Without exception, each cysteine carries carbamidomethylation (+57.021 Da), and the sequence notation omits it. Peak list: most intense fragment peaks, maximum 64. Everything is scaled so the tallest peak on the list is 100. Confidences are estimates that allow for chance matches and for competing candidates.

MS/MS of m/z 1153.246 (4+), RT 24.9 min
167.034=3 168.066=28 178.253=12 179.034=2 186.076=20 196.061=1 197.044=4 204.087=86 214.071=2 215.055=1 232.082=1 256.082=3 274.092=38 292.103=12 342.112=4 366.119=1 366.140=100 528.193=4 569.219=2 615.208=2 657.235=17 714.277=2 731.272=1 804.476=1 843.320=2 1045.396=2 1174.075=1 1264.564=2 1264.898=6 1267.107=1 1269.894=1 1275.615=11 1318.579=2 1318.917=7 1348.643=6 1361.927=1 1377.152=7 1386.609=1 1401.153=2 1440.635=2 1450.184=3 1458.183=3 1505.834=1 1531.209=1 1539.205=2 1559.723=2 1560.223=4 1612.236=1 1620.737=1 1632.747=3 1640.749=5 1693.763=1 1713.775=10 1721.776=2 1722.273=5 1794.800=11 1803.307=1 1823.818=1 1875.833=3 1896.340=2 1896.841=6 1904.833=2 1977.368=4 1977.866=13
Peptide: LAGKPTHVN[+2262.8143]VSVVMAEVDGTCY (highly likely, 90%)
Mods: an N-glycan of composition HexNAc5Hex5Fuc1NeuAc1 on N9
Chemical formula: C188H305N33O95S2
Matched intensity: 71%
Cleavages seen: 6 of 21
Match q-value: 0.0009
Protein match: Isoform 1 of Immunoglobulin heavy constant alpha 1 (IGHA1, P01876-1)
Location: 332-353
Taxon: Homo sapiens
Order not shown by the fragments: L1-V8, N9-V13, M14-A15, D18-T20, C21-Y22
Ion assignments:
- 342.112: y2
- 615.208: y5
- 714.277: y6
- 843.320: y7
- 1045.396: y9
- 804.476: b8
- 168.066: ox HexNAc-2H2O
- 186.076: ox HexNAc-H2O
- 204.087: ox HexNAc
- 274.092: ox NeuAc-H2O
- 292.103: ox NeuAc
- 366.140: ox HexHexNAc
- 528.193: ox Hex2HexNAc
- 657.235: ox HexHexNAcNeuAc
- 1174.075: Y0^2
- 1275.615: Y1^2
- 1348.643: Y1+Fuc^2
- 1377.152: Y2^2
- 1450.184: Y2+Fuc^2
- 1458.183: Y3^2
- 1539.205: Y4^2

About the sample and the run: Sample source (organism): Homo sapiens. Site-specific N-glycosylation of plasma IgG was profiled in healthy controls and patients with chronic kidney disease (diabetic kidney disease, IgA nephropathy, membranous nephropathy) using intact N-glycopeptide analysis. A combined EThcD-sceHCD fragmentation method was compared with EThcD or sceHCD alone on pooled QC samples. The sample: run type: pooled QC. Protease used: trypsin. Measured on Orbitrap Fusion Lumos (HCD).